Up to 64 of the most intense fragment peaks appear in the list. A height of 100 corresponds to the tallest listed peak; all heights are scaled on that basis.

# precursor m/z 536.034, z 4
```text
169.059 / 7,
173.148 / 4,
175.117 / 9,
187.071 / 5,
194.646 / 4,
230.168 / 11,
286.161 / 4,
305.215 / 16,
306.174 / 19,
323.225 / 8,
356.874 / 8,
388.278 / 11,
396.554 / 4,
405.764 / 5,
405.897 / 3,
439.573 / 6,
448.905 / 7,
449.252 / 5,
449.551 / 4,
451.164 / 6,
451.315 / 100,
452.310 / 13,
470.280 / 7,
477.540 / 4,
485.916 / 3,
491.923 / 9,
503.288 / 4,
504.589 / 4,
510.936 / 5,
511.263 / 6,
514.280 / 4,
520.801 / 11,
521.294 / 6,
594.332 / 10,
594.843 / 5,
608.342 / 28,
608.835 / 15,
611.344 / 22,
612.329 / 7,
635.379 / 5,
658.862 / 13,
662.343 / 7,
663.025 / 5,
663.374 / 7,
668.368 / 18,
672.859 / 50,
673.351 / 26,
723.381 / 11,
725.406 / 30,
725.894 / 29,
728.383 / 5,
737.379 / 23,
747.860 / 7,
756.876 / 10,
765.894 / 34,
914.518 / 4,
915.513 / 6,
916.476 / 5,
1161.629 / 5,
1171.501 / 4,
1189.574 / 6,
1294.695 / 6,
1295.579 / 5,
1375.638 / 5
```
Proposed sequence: (tmtpro)-VLRHEEFEEGC(cam)K(tmtpro)
Estimated probability: 99%
Mods: a TMTpro tag on the N-terminus, carbamidomethylation on C11 and a TMTpro tag on K12
Molecular formula: C81[13C]14H151N21[15N]4O28S
Share of listed intensity explained: 53%
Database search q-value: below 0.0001
Residues the ladder does not order: V1-H4
Assigned peaks:
```text
169.059 / 7 <internal EG-18>,
173.148 / 4 <?>,
175.117 / 9 <?>,
187.071 / 5 <internal EG>,
194.646 / 4 <?>,
230.168 / 11 <?>,
286.161 / 4 <?>,
305.215 / 16 <tag ion>,
306.174 / 19 <y2^2>,
323.225 / 8 <?>,
356.874 / 8 <b6^3>,
388.278 / 11 <?>,
396.554 / 4 <?>,
405.764 / 5 <b4^2>,
405.897 / 3 <b7^3>,
439.573 / 6 <?>,
448.905 / 7 <b8^3>,
449.252 / 5 <?>,
449.551 / 4 <?>,
451.164 / 6 <?>,
451.315 / 100 <y1>,
452.310 / 13 <?>,
470.280 / 7 <b5^2>,
477.540 / 4 <?>,
485.916 / 3 <?>,
491.923 / 9 <b9^3>,
503.288 / 4 <?>,
504.589 / 4 <?>,
510.936 / 5 <b10^3>,
511.263 / 6 <?>,
514.280 / 4 <?>,
520.801 / 11 <?>,
521.294 / 6 <?>,
594.332 / 10 <y2-17>,
594.843 / 5 <?>,
608.342 / 28 <b7^2>,
608.835 / 15 <?>,
611.344 / 22 <y2>,
612.329 / 7 <?>,
635.379 / 5 <?>,
658.862 / 13 <?>,
662.343 / 7 <?>,
663.025 / 5 <?>,
663.374 / 7 <?>,
668.368 / 18 <y3>,
672.859 / 50 <b8^2>,
673.351 / 26 <?>,
723.381 / 11 <?>,
725.406 / 30 <?>,
725.894 / 29 <?>,
728.383 / 5 <b9-18^2>,
737.379 / 23 <b9^2>,
747.860 / 7 <?>,
756.876 / 10 <b10-18^2>,
765.894 / 34 <b10^2>,
914.518 / 4 <?>,
915.513 / 6 <?>,
916.476 / 5 <?>,
1161.629 / 5 <?>,
1171.501 / 4 <?>,
1189.574 / 6 <?>,
1294.695 / 6 <?>,
1295.579 / 5 <?>,
1375.638 / 5 <?>
```

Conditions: The study covers Homo sapiens and Bos taurus. Recorded for this sample: strain: Expi293; material: cell line tryptic peptides; treatment: Tris quench. Digest: trypsin. Mass spectrometer: Orbitrap Ascend. Fragmentation method: HCD.